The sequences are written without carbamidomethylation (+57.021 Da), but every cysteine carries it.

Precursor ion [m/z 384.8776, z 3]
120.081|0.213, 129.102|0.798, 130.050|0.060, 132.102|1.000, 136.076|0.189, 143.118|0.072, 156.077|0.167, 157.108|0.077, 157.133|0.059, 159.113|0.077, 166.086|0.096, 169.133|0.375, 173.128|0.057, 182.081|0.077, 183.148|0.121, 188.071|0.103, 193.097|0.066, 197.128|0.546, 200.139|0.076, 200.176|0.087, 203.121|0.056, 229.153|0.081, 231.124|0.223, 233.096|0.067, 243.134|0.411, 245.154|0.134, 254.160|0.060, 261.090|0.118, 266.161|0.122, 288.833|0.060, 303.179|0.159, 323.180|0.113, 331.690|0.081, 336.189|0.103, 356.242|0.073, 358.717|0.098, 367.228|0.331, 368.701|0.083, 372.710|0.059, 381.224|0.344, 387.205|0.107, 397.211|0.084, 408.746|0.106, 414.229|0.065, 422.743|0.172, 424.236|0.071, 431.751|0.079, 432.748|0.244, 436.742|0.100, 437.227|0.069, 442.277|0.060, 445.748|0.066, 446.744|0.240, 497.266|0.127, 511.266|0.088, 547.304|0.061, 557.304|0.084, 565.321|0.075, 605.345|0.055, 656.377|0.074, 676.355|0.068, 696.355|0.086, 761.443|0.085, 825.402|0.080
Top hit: KHGKNPVMEL [almost certain]
Modified residues: none
Theoretical neutral mass: 1151.6121 Da
Mass error: -1.0 ppm
Matched intensity: 28%
Bond coverage: 7 of 9
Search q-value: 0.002
Peptide ends: one end was not made by the enzyme
Order taken from the database: K1-H2, K4-N5
Annotated peaks:
y1 132.10
y2-H2O 243.13
b7++ 381.22
b8++ 446.74
b2 266.16
b3 323.18
b9++ 511.27
b7 761.44
b6++ 331.69
b5 565.32
internal HGKN 437.23
b7-NH3++ 372.71

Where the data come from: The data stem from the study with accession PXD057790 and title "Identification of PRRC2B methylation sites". The sample analysed here came from Homo sapiens. Recorded for this sample: strain: HEK 293T; extract: chymotrypsin digest. Protein digestion was performed with chymotrypsin. Peptides were fragmented with HCD and the spectra were recorded on Q Exactive.